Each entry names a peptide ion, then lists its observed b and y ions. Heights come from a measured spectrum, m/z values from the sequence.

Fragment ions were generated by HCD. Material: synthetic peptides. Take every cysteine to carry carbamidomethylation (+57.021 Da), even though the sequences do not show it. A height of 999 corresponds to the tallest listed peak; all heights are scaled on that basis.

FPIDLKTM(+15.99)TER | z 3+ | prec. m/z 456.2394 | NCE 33
```text
175.12;179 [y1]
245.13;137 [b2]
304.16;32 [y2]
327.15;21 [y5²⁺]
358.21;21 [b3]
391.20;410 [y6²⁺]
405.21;147 [y3]
447.74;683 [y7²⁺]
505.25;999 [y8²⁺]
552.24;147 [y4]
561.79;704 [y9²⁺]
610.32;263 [y10²⁺]
653.29;578 [y5]
781.39;210 [y6]
894.47;84 [y7]
1009.50;126 [y8]
```

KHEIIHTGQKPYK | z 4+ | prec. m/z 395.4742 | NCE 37
```text
147.11;736 [y1]
204.12;263 [y3²⁺]
266.16;158 [b2]
310.18;947 [y2]
360.71;53 [y6²⁺]
379.72;79 [b6²⁺]
395.20;158 [b3]
407.23;999 [y3]
411.23;53 [y7²⁺]
478.26;53 [b12³⁺]
479.76;79 [y8²⁺]
508.29;131 [b4]
535.32;105 [y4]
621.37;26 [b5]
720.40;131 [y6]
821.45;131 [y7]
```

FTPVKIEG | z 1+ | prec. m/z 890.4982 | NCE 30
```text
249.12;120 [b2]
346.18;140 [b3]
445.24;390 [b4]
446.26;789 [y4]
573.34;170 [b5]
642.38;919 [y6]
686.42;999 [b6]
743.43;90 [y7]
815.47;390 [b7]
```

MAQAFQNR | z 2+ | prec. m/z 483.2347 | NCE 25
```text
175.12;60 [y1]
203.08;280 [b2]
282.65;50 [y4²⁺]
289.16;130 [y2]
331.14;350 [b3]
382.20;370 [y6²⁺]
402.18;160 [b4]
417.22;270 [y3]
417.71;140 [y7²⁺]
549.25;40 [b5]
564.29;629 [y4]
635.33;999 [y5]
763.38;539 [y6]
834.42;310 [y7]
```

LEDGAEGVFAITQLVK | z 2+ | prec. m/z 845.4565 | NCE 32
```text
147.11;150 [y1]
243.13;430 [b2]
246.18;120 [y2]
358.16;220 [b3]
359.27;130 [y3]
415.18;70 [b4]
460.28;20 [y8²⁺]
486.22;150 [b5]
487.32;150 [y4]
588.37;500 [y5]
615.26;60 [b6]
672.28;60 [b7]
701.46;270 [y6]
771.35;60 [b8]
772.49;420 [y7]
918.42;20 [b9]
919.56;999 [y8]
989.46;40 [b10]
1018.63;180 [y9]
1075.65;769 [y10]
1102.54;10 [b11]
1204.69;470 [y11]
1275.73;100 [y12]
1332.75;160 [y13]
1447.78;280 [y14]
1576.82;20 [y15]
```

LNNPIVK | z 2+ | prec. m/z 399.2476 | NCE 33
```text
147.11;849 [y1]
228.13;669 [b2]
246.18;599 [y2]
342.18;110 [b3]
359.27;110 [y3]
439.23;270 [b4]
456.32;999 [y4]
570.36;599 [y5]
684.40;919 [y6]
```

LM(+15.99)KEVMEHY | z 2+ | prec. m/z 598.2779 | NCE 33
```text
182.08;480 [y1]
261.13;370 [b2]
319.14;969 [y2]
389.22;60 [b3]
448.18;240 [y3]
468.22;280 [y7²⁺]
507.74;110 [b8²⁺]
518.26;100 [b4]
541.74;500 [y8²⁺]
579.22;390 [y4]
678.29;450 [y5]
807.33;669 [y6]
877.42;100 [b7]
935.43;999 [y7]
1082.46;70 [y8]
```

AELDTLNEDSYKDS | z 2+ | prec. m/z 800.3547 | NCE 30
```text
106.05;20 [y1]
201.09;999 [b2]
221.08;70 [y2]
314.17;160 [b3]
349.17;350 [y3]
429.20;120 [b4]
512.24;200 [y4]
530.25;140 [b5]
586.26;10 [y10²⁺]
599.27;160 [y5]
643.33;50 [b6]
700.31;20 [y12²⁺]
714.29;170 [y6]
843.34;120 [y7]
886.42;20 [b8]
957.38;410 [y8]
1070.46;220 [y9]
1171.51;230 [y10]
1286.54;310 [y11]
1399.62;160 [y12]
```

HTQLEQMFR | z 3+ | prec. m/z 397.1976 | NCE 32
```text
175.12;999 [y1]
239.11;500 [b2]
322.19;500 [y2]
367.17;719 [b3]
453.23;539 [y3]
480.26;430 [b4]
581.29;599 [y4]
609.30;180 [b5]
710.33;150 [y5]
```

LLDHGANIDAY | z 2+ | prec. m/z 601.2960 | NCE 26
```text
182.08;979 [y1]
227.18;40 [b2]
253.12;490 [y2]
361.19;50 [b7²⁺]
368.15;80 [y3]
417.73;50 [b8²⁺]
475.24;829 [b9²⁺]
479.26;60 [b4]
481.23;10 [y4]
510.76;170 [b10²⁺]
536.28;30 [b5]
607.32;100 [b6]
721.36;460 [b7]
834.45;410 [b8]
949.47;999 [b9]
975.42;40 [y9]
1020.51;939 [b10]
```

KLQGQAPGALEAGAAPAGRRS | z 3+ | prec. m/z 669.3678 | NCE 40
```text
242.19;100 [b2]
262.15;50 [y2]
322.19;50 [y6²⁺]
357.70;30 [y7²⁺]
370.24;90 [b3]
421.73;40 [y9²⁺]
427.27;10 [b4]
457.25;240 [y10²⁺]
475.27;10 [y4]
521.77;60 [y11²⁺]
555.32;30 [b5]
578.32;70 [y12²⁺]
613.83;50 [y13²⁺]
642.34;150 [y14²⁺]
643.36;100 [y6]
682.37;130 [b15²⁺]
690.87;999 [y15²⁺]
714.40;30 [y7]
726.39;320 [y16²⁺]
766.41;50 [b17²⁺]
780.44;50 [b8]
785.44;20 [y8]
790.42;70 [y17²⁺]
818.93;500 [y18²⁺]
842.46;80 [y9]
851.47;90 [b9]
882.96;310 [y19²⁺]
913.50;110 [y10]
939.50;210 [y20²⁺]
964.56;30 [b10]
1042.54;50 [y11]
1155.62;20 [y12]
1363.73;80 [b15]
1380.73;40 [y15]
```

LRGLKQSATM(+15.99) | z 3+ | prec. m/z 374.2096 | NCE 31
```text
166.05;949 [y1]
267.10;180 [y2]
270.19;120 [b2]
284.70;150 [b5²⁺]
327.21;230 [b3]
348.73;280 [b6²⁺]
392.25;270 [b7²⁺]
427.76;190 [b8²⁺]
440.30;999 [b4]
568.39;460 [b5]
696.45;110 [b6]
783.48;30 [b7]
```